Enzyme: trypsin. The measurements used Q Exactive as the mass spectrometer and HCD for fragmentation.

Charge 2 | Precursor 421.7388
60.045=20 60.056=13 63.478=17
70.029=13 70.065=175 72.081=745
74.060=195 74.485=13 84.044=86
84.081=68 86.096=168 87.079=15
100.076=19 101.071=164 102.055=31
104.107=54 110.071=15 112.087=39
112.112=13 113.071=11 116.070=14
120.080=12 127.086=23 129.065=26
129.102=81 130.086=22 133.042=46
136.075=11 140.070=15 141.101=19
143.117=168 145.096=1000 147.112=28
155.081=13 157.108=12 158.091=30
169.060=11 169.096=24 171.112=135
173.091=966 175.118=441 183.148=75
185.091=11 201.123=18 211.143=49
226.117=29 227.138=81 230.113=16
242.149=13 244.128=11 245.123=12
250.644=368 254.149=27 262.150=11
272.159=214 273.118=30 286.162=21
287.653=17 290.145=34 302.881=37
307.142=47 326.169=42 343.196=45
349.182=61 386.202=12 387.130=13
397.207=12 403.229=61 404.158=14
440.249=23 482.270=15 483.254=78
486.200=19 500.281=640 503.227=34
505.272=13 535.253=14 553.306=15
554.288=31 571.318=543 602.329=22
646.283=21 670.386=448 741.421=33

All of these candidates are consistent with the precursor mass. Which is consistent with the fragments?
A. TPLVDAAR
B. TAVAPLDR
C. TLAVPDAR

B; TAVAPLDR.

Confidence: 99%
Peak annotations: Imm-P = 70.065; Imm-V = 72.081; a1 = 74.060; Imm-L/I = 86.096; Imm-R-NH3 = 112.087; int AP-CO = 141.101; int AV-CO = 143.117; a2 = 145.096; b2-H2O = 155.081; y1-H2O = 157.108; y1-NH3 = 158.091; int AP = 169.096; int AV = 171.112; b2 = 173.091; y1 = 175.118; int PL-CO = 183.148; int PL = 211.143; int AVA = 242.149; y4^2+ = 250.644; b3-H2O = 254.149; b3 = 272.159; y2-NH3 = 273.118; y5^2+ = 286.162; y2 = 290.145; int PLD = 326.169; b4 = 343.196; y3-NH3 = 386.202; int APLD = 397.207; y3 = 403.229; b5 = 440.249; y4-H2O = 482.270; y4-NH3 = 483.254; y4 = 500.281; y5-H2O = 553.306; y5-NH3 = 554.288; y5 = 571.318; y6 = 670.386; y7 = 741.421